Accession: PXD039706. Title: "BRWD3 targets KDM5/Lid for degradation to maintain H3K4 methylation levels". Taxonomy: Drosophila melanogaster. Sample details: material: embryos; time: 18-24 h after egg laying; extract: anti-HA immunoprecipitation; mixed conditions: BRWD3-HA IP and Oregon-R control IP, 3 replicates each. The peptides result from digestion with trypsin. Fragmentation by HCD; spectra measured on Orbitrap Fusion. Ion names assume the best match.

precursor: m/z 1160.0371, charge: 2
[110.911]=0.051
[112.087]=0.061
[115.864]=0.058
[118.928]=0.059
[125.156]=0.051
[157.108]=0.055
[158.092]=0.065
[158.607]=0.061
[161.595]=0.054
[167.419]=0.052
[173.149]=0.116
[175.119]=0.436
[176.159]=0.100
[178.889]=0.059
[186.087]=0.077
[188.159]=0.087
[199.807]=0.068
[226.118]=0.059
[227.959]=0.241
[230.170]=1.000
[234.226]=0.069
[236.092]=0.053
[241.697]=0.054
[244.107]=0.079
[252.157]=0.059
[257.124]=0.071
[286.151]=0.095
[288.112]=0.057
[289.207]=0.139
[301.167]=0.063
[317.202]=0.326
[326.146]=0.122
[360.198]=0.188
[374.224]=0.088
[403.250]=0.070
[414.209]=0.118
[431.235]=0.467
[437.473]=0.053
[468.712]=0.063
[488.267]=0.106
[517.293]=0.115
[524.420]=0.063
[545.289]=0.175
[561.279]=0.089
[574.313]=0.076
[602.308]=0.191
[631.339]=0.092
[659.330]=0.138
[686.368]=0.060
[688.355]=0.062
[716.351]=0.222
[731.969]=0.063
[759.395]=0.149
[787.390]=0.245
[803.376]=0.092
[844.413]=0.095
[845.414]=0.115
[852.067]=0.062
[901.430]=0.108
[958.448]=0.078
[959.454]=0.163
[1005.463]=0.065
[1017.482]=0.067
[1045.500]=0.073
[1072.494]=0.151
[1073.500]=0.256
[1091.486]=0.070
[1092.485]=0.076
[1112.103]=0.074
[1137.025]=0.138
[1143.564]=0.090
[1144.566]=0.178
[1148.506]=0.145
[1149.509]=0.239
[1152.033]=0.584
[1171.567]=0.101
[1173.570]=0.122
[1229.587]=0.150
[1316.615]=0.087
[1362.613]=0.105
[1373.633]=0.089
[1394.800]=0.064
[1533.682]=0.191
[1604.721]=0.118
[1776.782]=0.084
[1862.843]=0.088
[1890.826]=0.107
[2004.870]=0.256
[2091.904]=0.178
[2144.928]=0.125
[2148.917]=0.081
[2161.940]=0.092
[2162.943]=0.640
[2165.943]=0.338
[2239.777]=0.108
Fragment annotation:
R-NH3 immonium: 112.087
y1-H2O: 157.108
y1-NH3: 158.092
y1: 175.119
GGA internal: 186.087
whole tag: 230.170
AGQ internal: 257.124
y2-NH3: 286.151
a1: 289.207
b1: 317.202
y3: 360.198
b2: 374.224
a3: 403.250
y4-NH3: 414.209
y4: 431.235
b4: 488.267
a5: 517.293
b5: 545.289
a6: 574.313
b6: 602.308
a7: 631.339
b7: 659.330
a8: 688.355
b8: 716.351
a9: 759.395
b9: 787.390
y7: 803.376
b10: 844.413
b11: 901.430
b12: 958.448
b14: 1072.494
y11: 1091.486
y11 13C: 1092.485
a15: 1143.564
y12: 1148.506
b15: 1171.567
Rank 1: (tmt)-SGGGGGGGAGGGGGVGSGGSGWEAGQR - very strong, 99%
Theoretical neutral mass: 2318.0587 Da
Explained intensity: 45%
From protein: LD23647p (Dmel\CG5787, Q9VK59)
Residues: 426-452
Observed mass: 2318.060 Da